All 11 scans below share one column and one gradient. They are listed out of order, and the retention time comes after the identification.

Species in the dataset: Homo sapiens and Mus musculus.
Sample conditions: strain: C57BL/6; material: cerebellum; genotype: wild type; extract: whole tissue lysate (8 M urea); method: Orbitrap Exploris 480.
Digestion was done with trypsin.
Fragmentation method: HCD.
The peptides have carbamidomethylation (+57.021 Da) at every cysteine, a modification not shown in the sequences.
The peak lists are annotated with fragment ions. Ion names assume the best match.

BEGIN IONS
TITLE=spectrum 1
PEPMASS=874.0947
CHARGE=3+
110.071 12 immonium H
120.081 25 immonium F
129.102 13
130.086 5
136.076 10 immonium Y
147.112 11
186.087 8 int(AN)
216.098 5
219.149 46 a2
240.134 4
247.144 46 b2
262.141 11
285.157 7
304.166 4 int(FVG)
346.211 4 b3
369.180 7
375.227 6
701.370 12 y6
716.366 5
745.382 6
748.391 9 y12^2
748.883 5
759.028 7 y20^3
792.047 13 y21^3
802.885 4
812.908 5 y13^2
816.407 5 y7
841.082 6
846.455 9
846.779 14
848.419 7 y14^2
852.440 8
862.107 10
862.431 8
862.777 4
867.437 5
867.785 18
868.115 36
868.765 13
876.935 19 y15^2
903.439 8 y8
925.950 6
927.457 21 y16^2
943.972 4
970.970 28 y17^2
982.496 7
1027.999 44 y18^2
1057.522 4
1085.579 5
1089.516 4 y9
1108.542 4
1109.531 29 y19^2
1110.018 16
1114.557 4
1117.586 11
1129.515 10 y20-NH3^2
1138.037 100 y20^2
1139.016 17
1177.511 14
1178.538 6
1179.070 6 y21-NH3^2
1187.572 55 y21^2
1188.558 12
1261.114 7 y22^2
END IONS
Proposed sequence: VFVGYNSTGAELRHWSDMLANPR, 99%
tR = 64.2 min

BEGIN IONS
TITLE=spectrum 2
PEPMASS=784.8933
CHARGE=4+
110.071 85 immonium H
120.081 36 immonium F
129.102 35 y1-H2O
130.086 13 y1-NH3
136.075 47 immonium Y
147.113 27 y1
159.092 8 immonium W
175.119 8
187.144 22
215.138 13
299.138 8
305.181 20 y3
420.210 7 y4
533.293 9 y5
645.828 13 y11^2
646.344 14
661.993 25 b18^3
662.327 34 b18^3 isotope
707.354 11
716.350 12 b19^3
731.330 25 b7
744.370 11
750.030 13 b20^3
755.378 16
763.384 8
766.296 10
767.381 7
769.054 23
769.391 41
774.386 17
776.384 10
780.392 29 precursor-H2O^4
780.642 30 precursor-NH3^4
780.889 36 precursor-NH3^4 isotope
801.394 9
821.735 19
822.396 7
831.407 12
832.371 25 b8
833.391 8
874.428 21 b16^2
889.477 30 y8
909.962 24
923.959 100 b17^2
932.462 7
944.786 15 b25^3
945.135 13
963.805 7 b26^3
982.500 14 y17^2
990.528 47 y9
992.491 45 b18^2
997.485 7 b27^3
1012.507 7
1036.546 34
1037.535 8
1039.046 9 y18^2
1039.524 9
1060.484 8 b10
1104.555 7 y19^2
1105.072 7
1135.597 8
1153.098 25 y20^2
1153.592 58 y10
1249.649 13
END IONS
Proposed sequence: REGTGTETPMIGDRVFVHYTGWLLDGTK, 99%
tR = 67.8 min

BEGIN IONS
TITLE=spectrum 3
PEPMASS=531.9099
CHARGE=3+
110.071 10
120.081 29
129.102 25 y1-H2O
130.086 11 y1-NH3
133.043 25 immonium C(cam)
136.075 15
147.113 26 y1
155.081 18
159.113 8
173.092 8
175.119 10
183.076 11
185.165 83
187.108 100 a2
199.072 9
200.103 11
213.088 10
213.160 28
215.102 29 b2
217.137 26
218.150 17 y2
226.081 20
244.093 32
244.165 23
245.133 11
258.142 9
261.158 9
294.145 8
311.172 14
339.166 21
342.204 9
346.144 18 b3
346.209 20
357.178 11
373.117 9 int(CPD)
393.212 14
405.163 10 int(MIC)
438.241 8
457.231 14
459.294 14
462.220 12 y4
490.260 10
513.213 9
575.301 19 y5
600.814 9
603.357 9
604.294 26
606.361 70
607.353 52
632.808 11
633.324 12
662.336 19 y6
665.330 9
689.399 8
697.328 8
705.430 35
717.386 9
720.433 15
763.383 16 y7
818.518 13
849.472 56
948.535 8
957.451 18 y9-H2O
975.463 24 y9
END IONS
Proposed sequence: DVMICPDTSLEDAK, 99%
tR = 46.0 min

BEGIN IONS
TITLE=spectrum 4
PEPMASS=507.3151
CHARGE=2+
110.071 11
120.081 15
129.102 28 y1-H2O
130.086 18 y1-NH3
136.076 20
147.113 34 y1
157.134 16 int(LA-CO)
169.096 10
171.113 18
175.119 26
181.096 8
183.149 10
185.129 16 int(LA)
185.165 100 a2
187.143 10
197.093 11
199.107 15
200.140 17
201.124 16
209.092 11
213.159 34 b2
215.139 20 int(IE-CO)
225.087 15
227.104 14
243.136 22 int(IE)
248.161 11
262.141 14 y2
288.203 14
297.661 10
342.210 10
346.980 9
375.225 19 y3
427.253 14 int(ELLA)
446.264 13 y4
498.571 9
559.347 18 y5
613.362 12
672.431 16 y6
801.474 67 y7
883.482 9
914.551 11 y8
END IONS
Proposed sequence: VIELLAIDK, 99%
tR = 55.2 min

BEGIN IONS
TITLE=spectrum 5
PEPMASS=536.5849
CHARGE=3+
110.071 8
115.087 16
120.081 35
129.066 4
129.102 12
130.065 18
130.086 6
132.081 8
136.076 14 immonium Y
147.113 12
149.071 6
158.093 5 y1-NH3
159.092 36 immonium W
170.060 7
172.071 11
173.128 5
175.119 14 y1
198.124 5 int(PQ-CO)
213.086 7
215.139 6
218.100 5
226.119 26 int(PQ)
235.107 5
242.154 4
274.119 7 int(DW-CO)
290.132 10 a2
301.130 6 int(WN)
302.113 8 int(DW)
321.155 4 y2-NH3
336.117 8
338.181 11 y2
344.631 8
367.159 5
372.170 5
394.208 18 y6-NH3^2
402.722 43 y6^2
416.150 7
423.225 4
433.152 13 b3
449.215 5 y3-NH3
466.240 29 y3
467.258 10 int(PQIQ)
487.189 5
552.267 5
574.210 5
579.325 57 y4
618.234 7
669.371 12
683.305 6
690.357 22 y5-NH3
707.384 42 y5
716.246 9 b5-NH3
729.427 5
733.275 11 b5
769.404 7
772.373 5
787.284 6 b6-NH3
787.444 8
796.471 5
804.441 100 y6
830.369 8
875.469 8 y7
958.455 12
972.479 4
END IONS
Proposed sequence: WMDWNAPQIQYR, 99%
tR = 61.0 min

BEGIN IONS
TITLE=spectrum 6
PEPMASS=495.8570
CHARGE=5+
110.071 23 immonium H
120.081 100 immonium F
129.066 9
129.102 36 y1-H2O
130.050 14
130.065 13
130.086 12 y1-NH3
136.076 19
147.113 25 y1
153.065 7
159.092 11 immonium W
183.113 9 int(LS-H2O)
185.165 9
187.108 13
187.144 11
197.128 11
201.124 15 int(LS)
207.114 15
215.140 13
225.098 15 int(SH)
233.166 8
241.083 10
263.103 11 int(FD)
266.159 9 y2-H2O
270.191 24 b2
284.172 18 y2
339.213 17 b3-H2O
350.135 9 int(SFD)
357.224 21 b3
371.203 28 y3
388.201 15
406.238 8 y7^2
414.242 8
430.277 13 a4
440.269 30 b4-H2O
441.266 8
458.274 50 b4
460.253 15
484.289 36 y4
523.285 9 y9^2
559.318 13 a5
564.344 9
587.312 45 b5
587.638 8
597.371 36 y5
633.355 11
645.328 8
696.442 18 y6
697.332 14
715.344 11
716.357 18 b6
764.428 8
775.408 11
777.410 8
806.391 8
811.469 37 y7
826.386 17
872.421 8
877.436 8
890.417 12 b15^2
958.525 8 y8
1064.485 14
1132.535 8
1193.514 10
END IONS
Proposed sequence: RLSTEEATRWAESFDVLLSHK, 99%
tR = 68.8 min

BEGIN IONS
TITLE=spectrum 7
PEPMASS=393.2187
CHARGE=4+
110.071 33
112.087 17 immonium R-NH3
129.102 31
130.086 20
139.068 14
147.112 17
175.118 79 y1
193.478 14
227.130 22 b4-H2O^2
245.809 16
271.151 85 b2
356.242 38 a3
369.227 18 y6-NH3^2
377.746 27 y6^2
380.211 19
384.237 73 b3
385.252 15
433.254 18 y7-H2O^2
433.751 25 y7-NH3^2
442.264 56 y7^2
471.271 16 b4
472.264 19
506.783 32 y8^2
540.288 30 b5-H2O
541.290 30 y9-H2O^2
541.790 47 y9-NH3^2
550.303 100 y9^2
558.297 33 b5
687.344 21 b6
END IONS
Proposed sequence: RNLSSEEVARPRR, 99%
tR = 13.2 min

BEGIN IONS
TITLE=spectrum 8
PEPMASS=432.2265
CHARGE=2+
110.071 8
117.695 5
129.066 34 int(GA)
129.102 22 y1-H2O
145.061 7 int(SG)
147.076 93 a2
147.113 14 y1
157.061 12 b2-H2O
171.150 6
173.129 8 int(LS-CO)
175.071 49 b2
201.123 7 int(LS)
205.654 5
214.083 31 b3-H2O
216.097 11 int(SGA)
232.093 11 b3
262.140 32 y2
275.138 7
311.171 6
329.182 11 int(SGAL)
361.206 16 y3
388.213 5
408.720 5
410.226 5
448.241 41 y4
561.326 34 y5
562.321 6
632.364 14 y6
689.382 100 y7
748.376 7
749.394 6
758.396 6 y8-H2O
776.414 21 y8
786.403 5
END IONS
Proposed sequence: SSGALSVDK, 99%
tR = 16.3 min

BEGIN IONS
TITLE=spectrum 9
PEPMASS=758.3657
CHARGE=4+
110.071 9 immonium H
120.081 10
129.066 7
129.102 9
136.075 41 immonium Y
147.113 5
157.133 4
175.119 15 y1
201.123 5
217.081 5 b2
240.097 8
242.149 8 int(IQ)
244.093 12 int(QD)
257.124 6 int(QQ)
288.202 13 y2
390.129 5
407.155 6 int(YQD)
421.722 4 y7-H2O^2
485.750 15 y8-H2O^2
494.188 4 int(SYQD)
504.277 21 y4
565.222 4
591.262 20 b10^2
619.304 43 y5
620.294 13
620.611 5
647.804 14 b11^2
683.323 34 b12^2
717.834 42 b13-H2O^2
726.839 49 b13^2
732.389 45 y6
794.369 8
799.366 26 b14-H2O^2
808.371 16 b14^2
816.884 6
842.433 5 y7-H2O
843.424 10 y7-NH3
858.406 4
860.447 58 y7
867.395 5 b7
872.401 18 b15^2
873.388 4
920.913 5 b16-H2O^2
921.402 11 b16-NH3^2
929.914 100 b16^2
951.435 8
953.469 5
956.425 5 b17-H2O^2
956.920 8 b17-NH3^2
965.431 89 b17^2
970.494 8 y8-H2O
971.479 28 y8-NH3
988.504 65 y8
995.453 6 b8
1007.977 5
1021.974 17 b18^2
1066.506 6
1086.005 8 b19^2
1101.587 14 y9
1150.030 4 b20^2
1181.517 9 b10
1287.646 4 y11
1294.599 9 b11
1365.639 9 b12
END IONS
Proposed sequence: SELEDRHQADIASYQDAIQQLDSELR, 99%
tR = 66.2 min

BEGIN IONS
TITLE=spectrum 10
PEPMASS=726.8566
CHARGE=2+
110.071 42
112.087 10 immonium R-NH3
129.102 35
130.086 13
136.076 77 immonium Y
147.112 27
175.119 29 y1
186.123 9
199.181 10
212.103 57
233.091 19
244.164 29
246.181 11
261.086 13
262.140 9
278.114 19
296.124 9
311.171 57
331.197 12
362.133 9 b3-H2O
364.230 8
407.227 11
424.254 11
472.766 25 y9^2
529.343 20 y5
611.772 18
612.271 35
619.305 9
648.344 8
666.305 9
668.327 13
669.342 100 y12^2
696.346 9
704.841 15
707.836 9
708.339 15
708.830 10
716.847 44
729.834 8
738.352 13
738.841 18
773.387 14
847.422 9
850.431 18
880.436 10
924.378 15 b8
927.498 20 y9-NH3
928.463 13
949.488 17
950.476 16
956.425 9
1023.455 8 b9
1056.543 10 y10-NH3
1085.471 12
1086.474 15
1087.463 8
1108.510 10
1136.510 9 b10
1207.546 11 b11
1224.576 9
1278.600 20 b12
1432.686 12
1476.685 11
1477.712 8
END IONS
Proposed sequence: DTYEGSRDVLAAR, 99%
tR = 26.0 min

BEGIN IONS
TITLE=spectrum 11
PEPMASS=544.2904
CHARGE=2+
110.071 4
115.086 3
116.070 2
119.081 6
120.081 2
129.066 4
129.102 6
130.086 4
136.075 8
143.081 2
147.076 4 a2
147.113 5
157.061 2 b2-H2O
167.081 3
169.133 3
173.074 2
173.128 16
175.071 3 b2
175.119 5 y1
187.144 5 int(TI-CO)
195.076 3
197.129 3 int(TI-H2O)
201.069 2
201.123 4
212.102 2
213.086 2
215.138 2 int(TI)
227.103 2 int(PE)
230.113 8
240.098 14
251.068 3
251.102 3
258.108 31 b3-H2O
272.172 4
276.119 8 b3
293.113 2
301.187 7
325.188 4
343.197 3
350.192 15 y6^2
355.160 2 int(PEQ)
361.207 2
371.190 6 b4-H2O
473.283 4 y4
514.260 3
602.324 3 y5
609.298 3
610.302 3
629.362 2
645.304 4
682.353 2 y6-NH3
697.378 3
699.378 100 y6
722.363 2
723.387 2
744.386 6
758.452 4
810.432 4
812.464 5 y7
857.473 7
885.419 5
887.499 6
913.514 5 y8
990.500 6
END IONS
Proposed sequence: SSTIPEQLGR, 99%
tR = 27.3 min